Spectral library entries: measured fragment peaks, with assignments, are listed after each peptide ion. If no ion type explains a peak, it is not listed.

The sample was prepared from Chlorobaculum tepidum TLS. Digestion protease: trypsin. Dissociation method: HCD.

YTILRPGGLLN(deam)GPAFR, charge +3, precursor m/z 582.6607
[197.128] 61 "internal TI-H2O"
[215.138] 88 "internal TI"
[226.118] 49 "internal GPA"
[237.123] 323 "a2"
[245.642] 58 "y4^2+"
[247.107] 64 "b2-H2O"
[265.117] 150 "b2"
[322.186] 110 "y2"
[360.192] 57 "b3-H2O"
[393.223] 42 "y3"
[490.277] 124 "y4"
[547.298] 999 "y5"
[550.297] 50 "y11^2+"
[628.347] 110 "y12^2+"
[647.386] 49 "b5"
[662.325] 519 "y6"
[684.890] 404 "y13^2+"
[741.433] 859 "y14^2+"
[775.411] 102 "y7"
[782.951] 82 "y15-H2O^2+"
[791.957] 393 "y15^2+"
[858.480] 84 "b8"
[943.571] 181 "a9"
[971.567] 197 "b9"
[1099.592] 177 "y11"
Match confidence: 99%

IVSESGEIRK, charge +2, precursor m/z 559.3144
[185.164] 506 "a2"
[187.107] 55 "internal VS"
[199.071] 30 "internal SE-H2O"
[213.159] 168 "b2"
[217.081] 35 "internal SE"
[304.113] 36 "internal SES"
[416.299] 43 "y3"
[453.238] 120 "y8^2+"
[502.773] 82 "y9^2+"
[602.365] 57 "y5"
[689.394] 198 "y6"
[818.434] 94 "y7"
[887.457] 35 "y8-H2O"
[888.451] 44 "y8-NH3"
[905.468] 999 "y8"
[1004.534] 148 "y9"
Match confidence: 99%

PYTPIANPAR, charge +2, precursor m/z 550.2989
[183.149] 83 "internal PI-CO"
[211.144] 39 "internal PI"
[212.104] 21 "internal NP"
[233.128] 521 "a2"
[237.123] 23 "internal YT-CO"
[261.123] 379 "b2"
[265.118] 61 "internal YT"
[326.183] 70 "y3-NH3"
[343.208] 79 "y3"
[362.171] 147 "b3"
[369.717] 78 "y7^2+"
[396.223] 42 "internal PIAN"
[411.236] 58 "y8-H2O^2+"
[420.239] 32 "y8^2+"
[440.225] 44 "y4-NH3"
[457.252] 66 "y4"
[492.767] 34 "y9-H2O^2+"
[528.290] 191 "y5"
[641.375] 103 "y6"
[721.401] 37 "y7-NH3"
[738.425] 999 "y7"
[839.473] 372 "y8"
[1002.536] 177 "y9"
Match confidence: 99%